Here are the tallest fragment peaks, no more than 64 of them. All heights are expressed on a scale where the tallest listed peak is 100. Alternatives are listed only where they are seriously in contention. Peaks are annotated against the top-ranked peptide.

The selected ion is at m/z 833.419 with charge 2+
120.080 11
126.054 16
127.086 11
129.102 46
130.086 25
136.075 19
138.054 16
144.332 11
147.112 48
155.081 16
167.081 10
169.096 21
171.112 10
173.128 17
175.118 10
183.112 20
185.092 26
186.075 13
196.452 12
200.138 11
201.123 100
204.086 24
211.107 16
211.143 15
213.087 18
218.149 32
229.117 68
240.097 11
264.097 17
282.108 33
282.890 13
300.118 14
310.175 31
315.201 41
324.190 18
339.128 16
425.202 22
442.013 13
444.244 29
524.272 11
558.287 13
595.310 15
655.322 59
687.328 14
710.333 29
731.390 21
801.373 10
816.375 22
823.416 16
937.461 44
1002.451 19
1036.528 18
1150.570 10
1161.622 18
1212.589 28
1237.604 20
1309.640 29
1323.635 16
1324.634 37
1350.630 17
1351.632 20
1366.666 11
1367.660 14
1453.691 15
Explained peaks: y1 +K at 147.112, y2 +Y at 310.175, y3 +D at 425.202, y4 +V at 524.272, y5 +A at 595.310, y6 +D at 710.333, y7 +I at 823.416, y8 +N at 937.461, y9 +V at 1036.528, y10 +N at 1150.570, y11 +S at 1237.604, y12 +S at 1324.634, b2 +EV at 229.117, y1-H2O at 129.102, y1-NH3 at 130.086, b2-H2O at 211.107, b3-H2O at 324.190, a2 at 201.123, Imm-Y at 136.075
Suggested sequence: EVLSSNVNIDAVDYK
Reliability: very strong, 99%
Monoisotopic mass: 1664.8257 Da; Share of listed intensity explained: 42%; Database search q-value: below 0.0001; Protein match: Ankyrin repeat domain 22 (ANKRD22, A0A671XG17); Organism: Sparus aurata

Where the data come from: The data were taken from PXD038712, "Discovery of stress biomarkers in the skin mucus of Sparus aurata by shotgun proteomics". The sample comes from Sparus aurata. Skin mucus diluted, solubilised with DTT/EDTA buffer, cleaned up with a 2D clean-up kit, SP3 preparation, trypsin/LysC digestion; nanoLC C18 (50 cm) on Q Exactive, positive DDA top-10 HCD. Sample conditions: material: skin mucus; treatment: hypoxia. Protease: trypsin. For these measurements the instrument was Q Exactive.